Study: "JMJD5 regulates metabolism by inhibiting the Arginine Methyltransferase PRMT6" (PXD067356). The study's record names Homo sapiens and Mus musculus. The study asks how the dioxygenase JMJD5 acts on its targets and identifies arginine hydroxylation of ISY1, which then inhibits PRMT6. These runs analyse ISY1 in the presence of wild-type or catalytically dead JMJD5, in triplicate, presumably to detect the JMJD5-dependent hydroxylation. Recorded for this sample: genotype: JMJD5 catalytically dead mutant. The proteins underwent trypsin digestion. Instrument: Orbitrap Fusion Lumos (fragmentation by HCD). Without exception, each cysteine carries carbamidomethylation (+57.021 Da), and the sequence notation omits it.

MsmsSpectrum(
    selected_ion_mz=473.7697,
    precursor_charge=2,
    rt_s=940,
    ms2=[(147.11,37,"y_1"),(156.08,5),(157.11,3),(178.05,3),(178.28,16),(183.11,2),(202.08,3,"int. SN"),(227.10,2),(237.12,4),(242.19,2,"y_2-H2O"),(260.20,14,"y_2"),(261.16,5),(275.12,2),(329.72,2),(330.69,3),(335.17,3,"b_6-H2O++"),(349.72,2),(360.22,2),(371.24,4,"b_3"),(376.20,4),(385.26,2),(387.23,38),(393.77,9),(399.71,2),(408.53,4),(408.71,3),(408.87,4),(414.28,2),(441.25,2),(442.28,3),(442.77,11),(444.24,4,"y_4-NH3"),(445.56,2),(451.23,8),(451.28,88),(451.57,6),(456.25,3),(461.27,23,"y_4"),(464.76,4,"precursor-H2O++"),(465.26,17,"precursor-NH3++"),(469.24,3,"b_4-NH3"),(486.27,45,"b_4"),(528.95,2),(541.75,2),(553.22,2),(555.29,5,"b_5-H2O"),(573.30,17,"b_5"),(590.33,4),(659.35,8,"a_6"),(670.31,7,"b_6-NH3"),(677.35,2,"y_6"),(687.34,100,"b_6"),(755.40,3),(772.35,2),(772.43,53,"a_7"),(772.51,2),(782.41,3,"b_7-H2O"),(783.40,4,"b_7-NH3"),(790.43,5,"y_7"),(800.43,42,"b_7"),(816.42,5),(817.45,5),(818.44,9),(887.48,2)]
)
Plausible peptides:
1. RLTDSNLK 0.98
PTMs: none
Theoretical neutral mass: 945.5243 Da
Matched intensity: 59%
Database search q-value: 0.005
Neutral mass: 945.525 Da
Order taken from the database: none